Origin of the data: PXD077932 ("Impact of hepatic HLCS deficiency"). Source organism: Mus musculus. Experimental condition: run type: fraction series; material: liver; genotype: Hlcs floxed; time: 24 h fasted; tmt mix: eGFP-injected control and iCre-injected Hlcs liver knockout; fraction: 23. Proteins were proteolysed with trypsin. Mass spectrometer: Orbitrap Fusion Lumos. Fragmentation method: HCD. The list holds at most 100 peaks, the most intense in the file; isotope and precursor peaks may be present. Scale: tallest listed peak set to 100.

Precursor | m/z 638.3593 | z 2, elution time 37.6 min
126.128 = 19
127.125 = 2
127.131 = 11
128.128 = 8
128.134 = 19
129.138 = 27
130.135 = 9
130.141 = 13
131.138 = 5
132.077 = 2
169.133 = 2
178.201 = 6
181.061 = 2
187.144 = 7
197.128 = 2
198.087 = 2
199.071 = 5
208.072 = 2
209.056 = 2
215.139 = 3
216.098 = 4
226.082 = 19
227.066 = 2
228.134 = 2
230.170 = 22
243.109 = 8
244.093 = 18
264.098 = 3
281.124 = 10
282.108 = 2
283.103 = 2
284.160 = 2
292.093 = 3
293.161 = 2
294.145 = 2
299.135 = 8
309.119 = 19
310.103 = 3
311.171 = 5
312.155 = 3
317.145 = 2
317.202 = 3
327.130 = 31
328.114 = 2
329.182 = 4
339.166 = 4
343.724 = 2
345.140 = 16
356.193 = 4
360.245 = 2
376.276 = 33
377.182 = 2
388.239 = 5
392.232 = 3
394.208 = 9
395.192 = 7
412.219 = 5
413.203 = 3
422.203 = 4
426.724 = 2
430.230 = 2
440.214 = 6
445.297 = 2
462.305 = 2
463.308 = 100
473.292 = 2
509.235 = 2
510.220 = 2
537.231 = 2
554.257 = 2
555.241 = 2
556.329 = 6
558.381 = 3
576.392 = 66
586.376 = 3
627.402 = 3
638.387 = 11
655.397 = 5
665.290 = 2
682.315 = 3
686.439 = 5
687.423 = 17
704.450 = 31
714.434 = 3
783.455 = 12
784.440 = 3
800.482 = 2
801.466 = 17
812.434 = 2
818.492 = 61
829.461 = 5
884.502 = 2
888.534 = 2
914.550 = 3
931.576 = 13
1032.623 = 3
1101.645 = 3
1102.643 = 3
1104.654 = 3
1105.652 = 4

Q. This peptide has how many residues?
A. 9 residues in total.

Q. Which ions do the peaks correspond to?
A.
126.128 → reporter ion
127.125 → reporter ion
127.131 → reporter ion
128.128 → reporter ion
128.134 → reporter ion
129.138 → reporter ion
130.135 → reporter ion
130.141 → reporter ion
131.138 → reporter ion
187.144 → int TL-CO
197.128 → int TL-H2O
215.139 → int TL
216.098 → a2
226.082 → b2-H2O
227.066 → b2-NH3
228.134 → int LN
230.170 → cleaved tag
243.109 → int NQ
244.093 → b2
311.171 → int NTL-H2O
317.145 → a3
327.130 → b3-H2O
328.114 → b3-NH3
329.182 → int NTL
343.724 → y4-H2O²⁺
345.140 → b3
356.193 → int LNQ
376.276 → y1
440.214 → b4-H2O
445.297 → y2-H2O
463.308 → y2
554.257 → b5-H2O
555.241 → b5-NH3
558.381 → y3-H2O
576.392 → y3
682.315 → b6-H2O
686.439 → y4-H2O
687.423 → y4-NH3
704.450 → y4
800.482 → y5-H2O
801.466 → y5-NH3
818.492 → y5
914.550 → y6-NH3
931.576 → y6
1032.623 → y7

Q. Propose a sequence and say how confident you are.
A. {"ENTLNQLSK(tmt)": "firm"}